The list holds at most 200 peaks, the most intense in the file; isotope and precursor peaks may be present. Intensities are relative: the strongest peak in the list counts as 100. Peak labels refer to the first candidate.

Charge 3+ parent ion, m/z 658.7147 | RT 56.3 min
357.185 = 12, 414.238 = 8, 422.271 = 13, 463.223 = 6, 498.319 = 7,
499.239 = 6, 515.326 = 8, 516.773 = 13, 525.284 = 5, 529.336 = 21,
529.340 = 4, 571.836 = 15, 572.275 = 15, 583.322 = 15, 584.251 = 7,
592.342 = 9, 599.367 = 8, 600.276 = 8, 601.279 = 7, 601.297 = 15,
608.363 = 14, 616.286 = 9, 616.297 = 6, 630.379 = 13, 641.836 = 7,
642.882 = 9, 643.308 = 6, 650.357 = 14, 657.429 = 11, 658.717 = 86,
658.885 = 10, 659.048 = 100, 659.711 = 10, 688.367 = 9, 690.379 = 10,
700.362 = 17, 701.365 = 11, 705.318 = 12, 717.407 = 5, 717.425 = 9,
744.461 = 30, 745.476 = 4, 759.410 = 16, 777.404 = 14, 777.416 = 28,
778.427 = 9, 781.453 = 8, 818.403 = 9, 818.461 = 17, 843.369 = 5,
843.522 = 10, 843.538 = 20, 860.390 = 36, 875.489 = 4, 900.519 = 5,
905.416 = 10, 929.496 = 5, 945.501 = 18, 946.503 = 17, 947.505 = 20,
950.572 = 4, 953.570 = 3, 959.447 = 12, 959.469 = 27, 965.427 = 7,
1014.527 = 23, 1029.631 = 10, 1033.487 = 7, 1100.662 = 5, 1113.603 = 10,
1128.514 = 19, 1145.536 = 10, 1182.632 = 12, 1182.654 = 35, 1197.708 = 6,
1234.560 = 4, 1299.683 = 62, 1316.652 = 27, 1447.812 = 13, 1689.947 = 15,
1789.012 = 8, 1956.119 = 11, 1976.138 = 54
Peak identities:
659.048  prec^3 M+1
658.717  prec^3
1299.683  b(12)-H2O
744.461  y(7)
777.416  b(6)
1014.527  b(9)-H2O
529.336  y(5)
947.505  b(8) M+2
945.501  b(8)
946.503  b(8) M+1
759.410  b(6)-H2O
1689.947  y(16)
650.357  b(12)-H2O^2
422.271  y(8)^2
516.773  b(9)^2
1447.812  y(14)
843.522  y(8)
690.379  b(5)
1029.631  y(10)
1113.603  b(10)-H2O
642.882  y(13)^2
1789.012  y(17)
414.238  b(3)
599.367  y(12)^2
515.326  y(10)^2
1197.708  y(12)
1100.662  y(11)
Matches:
1. K(+57.02)VEIYSPASVVSKPLATK | leaning
2. (+57.02)-KVEIYSPASVVSKPLATK | doubtful
These differ only in where the modification sits.
From protein: Tail fiber protein (A0A6M4BD05)
Location: 33-50
Precursor neutral mass: 1973.122 Da

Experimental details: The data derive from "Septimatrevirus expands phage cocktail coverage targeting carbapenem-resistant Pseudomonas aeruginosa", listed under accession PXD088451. Digestion was done with trypsin. Spectra were acquired on timsTOF HT.